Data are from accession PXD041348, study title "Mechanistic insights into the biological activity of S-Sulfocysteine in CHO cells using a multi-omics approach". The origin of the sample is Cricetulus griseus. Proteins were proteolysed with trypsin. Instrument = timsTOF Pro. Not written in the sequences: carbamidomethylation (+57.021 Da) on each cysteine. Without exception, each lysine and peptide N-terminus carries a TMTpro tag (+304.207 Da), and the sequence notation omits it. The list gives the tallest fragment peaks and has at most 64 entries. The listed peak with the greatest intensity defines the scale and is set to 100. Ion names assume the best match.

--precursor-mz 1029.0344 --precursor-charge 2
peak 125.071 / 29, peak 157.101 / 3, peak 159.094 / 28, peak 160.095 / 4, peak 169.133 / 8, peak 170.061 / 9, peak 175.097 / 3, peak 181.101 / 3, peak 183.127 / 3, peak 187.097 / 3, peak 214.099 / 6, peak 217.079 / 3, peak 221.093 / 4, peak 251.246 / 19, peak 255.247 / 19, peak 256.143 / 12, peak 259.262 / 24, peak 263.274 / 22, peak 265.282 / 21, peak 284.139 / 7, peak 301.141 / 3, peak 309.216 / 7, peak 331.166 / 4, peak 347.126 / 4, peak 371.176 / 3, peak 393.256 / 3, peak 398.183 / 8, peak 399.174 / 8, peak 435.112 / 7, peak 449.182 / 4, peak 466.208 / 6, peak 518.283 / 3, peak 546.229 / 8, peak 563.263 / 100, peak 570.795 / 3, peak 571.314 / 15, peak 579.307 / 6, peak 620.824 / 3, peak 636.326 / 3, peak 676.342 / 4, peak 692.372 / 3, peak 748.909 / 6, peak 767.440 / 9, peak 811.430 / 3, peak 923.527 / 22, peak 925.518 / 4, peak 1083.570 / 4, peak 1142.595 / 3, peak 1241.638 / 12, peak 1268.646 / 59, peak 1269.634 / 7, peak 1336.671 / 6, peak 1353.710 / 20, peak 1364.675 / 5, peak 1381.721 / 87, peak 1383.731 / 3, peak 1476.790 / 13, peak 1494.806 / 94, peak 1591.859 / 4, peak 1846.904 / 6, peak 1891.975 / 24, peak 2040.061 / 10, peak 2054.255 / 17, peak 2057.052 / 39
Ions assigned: y4 563.263, b11 1494.806, b10 1381.721, b9 1268.646, precursor 2057.052, W immonium 159.094, b14 1891.975, b6 923.527, b2 571.314, b11-H2O 1476.790, int(PW-CO) 256.143, b4 767.440, int(PWN) 398.183, y4-NH3 546.229, int(PW) 284.139, y3 466.208, b10-NH3 1364.675, b7 1083.570, y5 676.342, y3-NH3 449.182, b12 1591.859, b8^2 570.795
Ranking:
  HEPVGVCGQIIPWNF (0.99)
Modified residues: only the fixed ones
Molecular formula: C89[13C]7H142N22[15N]2O24S
Calculated mass: 2056.0525 Da
Precursor mass error: +0.8 ppm
Share of listed intensity explained: 62%
Bonds covered: 10 of 14
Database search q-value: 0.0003
Neutral mass: 2056.054 Da
Order not fixed by the main ion series: H1-E2, P3-V4, G5-V6, W13-N14